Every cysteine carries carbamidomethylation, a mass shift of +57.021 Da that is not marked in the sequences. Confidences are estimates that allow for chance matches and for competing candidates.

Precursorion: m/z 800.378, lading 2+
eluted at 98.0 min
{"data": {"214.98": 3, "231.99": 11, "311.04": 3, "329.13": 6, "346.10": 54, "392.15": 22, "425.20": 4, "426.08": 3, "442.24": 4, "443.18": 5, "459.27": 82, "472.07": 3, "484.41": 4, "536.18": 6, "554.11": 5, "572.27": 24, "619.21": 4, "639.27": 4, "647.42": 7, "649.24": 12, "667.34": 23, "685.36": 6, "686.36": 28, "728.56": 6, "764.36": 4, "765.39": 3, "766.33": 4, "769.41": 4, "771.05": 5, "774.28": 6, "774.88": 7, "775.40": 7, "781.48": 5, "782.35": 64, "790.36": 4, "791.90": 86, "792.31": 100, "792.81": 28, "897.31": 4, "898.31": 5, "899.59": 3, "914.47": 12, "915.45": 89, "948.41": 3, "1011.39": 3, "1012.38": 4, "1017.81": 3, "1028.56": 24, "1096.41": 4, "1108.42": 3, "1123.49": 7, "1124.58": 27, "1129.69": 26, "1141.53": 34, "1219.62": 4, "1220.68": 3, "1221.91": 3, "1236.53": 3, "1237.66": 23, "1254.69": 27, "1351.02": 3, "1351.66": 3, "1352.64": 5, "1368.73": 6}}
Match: GSYYTLNDNIINGR - 99%
Modifications: none
Elemental formula: C69H106N20O24
Bond coverage: 7 of 13
Source protein: Carbon monoxide dehydrogenase (dsmv_0559, S7UPC9)
Residues: 448-461
Organism: Desulfococcus multivorans
Measured neutral mass: 1598.741 Da
Order not shown by the fragments: G1-S2, T5-L6, N7-D8, N9-I10, G13-R14
Fragment assignments: {"y2": 231.99, "y3-NH3": 329.13, "y3": 346.10, "y7-H2O++": 392.15, "y4-NH3": 442.24, "a4": 443.18, "y4": 459.27, "b5 or y5": 572.27, "b6-H2O": 667.34, "b6": 685.36, "y6": 686.36, "y12++": 728.56, "b7-H2O": 781.48, "b7-NH3": 782.35, "precursor-NH3++": 792.31, "b8": 914.47, "y8": 915.45, "y9 or b9": 1028.56, "b10-H2O": 1123.49, "b10-NH3": 1124.58, "y10": 1129.69, "b10": 1141.53, "b11-H2O": 1236.53, "b11-NH3": 1237.66, "b11": 1254.69, "b12-NH3": 1351.66, "b12": 1368.73}

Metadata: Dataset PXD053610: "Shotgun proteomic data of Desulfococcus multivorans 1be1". Biological source: Desulfococcus multivorans DSM 2059. Cleaved with trypsin. Mass spectrometer: Bruker Daltonics amaZon series. Fragment masses are of low resolution, good to about 0.5 m/z.